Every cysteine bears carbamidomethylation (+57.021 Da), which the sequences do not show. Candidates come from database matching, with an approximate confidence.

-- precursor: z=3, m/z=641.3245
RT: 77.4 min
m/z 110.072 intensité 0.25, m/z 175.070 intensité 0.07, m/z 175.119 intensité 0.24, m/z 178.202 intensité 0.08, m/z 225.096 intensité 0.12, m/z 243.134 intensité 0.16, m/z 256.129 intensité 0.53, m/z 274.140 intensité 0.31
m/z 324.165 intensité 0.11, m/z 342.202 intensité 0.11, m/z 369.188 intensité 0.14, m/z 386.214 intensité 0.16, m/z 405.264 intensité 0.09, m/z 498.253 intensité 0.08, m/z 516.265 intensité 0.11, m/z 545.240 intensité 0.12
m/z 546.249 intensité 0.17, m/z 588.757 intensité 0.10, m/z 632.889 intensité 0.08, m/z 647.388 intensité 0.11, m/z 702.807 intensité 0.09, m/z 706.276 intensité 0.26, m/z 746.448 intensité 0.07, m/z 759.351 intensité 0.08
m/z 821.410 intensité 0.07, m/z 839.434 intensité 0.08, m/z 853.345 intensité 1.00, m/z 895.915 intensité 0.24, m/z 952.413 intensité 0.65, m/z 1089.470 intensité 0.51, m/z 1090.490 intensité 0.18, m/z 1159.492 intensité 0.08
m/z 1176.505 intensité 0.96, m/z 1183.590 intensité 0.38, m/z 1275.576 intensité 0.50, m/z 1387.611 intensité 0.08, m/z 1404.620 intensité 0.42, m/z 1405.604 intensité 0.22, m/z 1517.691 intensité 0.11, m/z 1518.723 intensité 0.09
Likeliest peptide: [Dimethyl:2H(4)]-VSSVLEVSHVFCCPNR [very likely]
Mods: a deuterated dimethyl label on the N-terminus
Chemical formula: C82H128[2H]4N24O25S2
Precursor mass error: +1.5 ppm
Share of listed intensity explained: 86%
Backbone bonds with an ion: 12 of 15
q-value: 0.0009
Observed mass: 1920.952 Da
Order not shown by the fragments: S2-V4, P14-N15
Matched peaks:
175.119	y1
386.214	y3
546.249	y4
706.276	y5
853.345	y6
952.413	y7
1089.470	y8
545.240	y8++
1176.505	y9
588.757	y9++
1275.576	y10
1404.620	y11
702.807	y11++
1517.691	y12
759.351	y12++
895.915	y15++
405.264	b4
647.388	b6
746.448	b7
369.188	y3-NH3
1159.492	y9-NH3
1387.611	y11-NH3
1518.723	b13-H2O
175.070	int(SS)
225.096	int(SH)
243.134	int(LE)
256.129	int(SSV-H2O)
274.140	int(SSV)
324.165	int(VSH)
342.202	int(VLE)
110.072	imm. H

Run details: Sample: Mus musculus. Sample details: strain: C57BL/6; material: primary cortical neurons (embryonic, 7 days in vitro); medium: neurobasal medium with B27; extract: N-terminal peptide enrichment (TAILS); fraction: fraction 1. Digestion protease: trypsin. MS instrument: LTQ Orbitrap | fragmentation: HCD.